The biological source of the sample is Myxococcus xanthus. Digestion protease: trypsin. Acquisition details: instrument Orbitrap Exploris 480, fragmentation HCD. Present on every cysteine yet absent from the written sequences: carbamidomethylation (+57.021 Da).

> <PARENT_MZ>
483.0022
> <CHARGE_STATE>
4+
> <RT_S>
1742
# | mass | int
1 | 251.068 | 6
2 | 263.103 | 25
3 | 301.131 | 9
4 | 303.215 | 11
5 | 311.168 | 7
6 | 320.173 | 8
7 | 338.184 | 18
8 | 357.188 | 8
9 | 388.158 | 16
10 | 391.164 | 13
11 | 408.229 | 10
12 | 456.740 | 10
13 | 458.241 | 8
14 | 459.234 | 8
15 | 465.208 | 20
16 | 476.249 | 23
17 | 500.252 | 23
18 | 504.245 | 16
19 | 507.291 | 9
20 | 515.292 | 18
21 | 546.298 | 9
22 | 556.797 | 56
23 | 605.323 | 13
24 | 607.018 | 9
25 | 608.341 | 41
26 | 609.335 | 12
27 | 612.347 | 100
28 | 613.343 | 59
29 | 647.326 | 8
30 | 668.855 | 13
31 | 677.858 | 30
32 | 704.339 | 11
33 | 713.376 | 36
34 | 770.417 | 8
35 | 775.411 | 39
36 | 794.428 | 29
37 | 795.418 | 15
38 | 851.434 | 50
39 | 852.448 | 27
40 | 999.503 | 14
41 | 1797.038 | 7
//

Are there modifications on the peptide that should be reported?
No modification to report.

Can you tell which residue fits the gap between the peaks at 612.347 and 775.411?
Between the peaks lies a gap of 163.064, matching tyrosine (Y), for which the residue mass is 163.063.

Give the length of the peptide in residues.
The peptide is 17 residues long.

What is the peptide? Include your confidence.
FDAGIAEIISHYPPDRK
Match confidence: confident, 99%
Also possible: n/a

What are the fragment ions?
303.215  y2 +RK
515.292  y4 +PD
612.347  y5 +P
775.411  y6 +Y
456.740  y7++ +H
999.503  y8 +S
500.252  y8++
556.797  y9++ +I
613.343  y10++ +I
677.858  y11++ +E
713.376  y12++ +A
263.103  b2 +FD
391.164  b4 +AG
504.245  b5 +I
704.339  b7 +AE
668.855  y11-H2O++
476.249  a5
301.131  internal HY
320.173  internal ISH-H2O
338.184  internal ISH

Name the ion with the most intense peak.
Peak at m/z 612.347, assigned y5: the last 5 residues (PPDRK), charge 1+.

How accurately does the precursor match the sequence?
The m/z should be 483.0021 in theory, so the error is +0.2 ppm.

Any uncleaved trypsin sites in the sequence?
Missed cleavages: 1; C-terminal to R16.